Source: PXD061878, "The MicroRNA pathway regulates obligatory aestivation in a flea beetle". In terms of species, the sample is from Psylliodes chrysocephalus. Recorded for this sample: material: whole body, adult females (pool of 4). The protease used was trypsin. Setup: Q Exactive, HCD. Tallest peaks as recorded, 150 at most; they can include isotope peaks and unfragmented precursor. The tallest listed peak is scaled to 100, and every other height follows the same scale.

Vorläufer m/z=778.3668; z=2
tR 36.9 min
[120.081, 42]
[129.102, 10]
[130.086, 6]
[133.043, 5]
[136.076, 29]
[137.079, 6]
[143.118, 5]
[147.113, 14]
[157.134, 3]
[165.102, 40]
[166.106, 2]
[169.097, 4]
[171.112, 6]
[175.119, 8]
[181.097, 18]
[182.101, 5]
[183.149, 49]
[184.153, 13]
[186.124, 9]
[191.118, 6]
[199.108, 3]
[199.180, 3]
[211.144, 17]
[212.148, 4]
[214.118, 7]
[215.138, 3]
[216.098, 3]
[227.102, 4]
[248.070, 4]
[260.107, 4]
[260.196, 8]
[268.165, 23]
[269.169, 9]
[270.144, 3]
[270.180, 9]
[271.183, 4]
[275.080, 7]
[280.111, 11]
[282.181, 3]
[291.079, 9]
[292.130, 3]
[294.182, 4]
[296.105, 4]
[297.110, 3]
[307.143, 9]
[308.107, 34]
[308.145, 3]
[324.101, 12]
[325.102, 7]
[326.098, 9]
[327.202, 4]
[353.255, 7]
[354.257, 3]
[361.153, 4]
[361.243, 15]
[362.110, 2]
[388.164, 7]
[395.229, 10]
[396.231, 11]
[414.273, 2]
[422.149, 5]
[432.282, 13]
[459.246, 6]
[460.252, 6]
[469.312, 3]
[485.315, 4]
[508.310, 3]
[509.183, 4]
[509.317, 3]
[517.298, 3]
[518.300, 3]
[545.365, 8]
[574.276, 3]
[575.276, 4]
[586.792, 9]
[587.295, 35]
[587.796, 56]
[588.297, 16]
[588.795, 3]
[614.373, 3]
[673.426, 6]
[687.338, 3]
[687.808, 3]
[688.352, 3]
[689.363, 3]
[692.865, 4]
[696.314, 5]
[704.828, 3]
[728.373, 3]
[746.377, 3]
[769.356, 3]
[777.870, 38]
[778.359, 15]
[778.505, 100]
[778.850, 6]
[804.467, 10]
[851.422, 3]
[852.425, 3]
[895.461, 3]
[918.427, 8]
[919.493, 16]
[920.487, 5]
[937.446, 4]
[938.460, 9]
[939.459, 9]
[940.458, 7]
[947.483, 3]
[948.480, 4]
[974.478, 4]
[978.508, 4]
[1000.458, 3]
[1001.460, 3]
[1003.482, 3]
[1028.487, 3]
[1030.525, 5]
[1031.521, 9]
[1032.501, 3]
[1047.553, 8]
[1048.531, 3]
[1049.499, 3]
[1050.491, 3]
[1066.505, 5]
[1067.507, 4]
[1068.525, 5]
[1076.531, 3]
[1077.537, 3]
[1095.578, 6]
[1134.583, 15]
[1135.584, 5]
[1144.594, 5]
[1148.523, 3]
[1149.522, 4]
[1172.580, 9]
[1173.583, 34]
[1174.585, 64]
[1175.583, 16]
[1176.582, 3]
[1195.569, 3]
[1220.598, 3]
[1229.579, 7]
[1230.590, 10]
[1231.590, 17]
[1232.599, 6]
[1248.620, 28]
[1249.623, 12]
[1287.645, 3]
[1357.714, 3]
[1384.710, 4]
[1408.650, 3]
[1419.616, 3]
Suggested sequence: FC(cam)NSQDMQLATLK 0.99
PTMs: carbamidomethylation on C2; Monoisotopic mass: 1554.7170 Da; Explained intensity: 23%; Cleavages seen: 12 of 12; Source protein: C-type lectin domain-containing protein (PSYICH_LOCUS6975, A0A9P0CPE6); Protein positions: 54-66; Order not fixed by the main ion series: none
Fragment matches: imm. F = 120.08 | y1-H2O = 129.10 | y1-NH3 = 130.09 | imm. C(cam) = 133.04 | y1 = 147.11 | y2 = 260.20 | a2 = 280.11 | b2 = 308.11 | y3 = 361.24 | internal-C(cam)NS = 362.11 | y4-H2O = 414.27 | b3 = 422.15 | y4 = 432.28 | b4 = 509.18 | y5 = 545.37 | y6 = 673.43 | y12-NH3++ = 696.31 | y12++ = 704.83 | p-H2O++ = 769.36 | y7 = 804.47 | y8 = 919.49 | y9-NH3 = 1030.53 | y9 = 1047.55 | y10 = 1134.58 | y10 M+1 = 1135.58 | y11-NH3 = 1231.59 | y11-NH3 M+1 = 1232.60 | y11 = 1248.62 | y11 M+1 = 1249.62 | y12 = 1408.65